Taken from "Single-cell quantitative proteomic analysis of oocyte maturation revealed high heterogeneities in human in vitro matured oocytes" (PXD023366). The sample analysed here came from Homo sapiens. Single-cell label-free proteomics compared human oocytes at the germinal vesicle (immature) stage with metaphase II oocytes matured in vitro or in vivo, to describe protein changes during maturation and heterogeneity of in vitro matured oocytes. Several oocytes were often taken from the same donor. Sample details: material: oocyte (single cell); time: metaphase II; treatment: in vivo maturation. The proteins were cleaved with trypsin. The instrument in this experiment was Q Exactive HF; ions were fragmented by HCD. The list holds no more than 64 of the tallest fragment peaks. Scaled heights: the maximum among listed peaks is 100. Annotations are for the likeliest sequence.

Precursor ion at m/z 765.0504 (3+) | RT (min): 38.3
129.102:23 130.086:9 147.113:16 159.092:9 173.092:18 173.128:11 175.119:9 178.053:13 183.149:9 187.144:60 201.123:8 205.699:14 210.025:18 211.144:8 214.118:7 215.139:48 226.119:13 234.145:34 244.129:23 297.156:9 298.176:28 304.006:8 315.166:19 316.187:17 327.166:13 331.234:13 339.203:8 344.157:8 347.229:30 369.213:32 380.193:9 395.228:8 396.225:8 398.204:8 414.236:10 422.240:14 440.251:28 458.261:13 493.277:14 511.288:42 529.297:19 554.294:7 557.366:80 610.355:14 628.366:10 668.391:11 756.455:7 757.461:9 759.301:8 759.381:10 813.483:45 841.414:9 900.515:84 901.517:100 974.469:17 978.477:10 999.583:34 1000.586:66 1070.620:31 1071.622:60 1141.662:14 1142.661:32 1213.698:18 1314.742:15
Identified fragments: y1 (147.113), y2 (244.129), y8 (841.414), y9 (978.477), y1-H2O (129.102), y1-NH3 (130.086), y2-H2O (226.119), parent-NH3+++ (759.381)
Match: QTIGNSC[Carbamidomethyl]GTIGLIHAVANNQD[Dehydrated]K (confidence 30%); something else (confidence 70%)
Precursor neutral mass: 2292.129 Da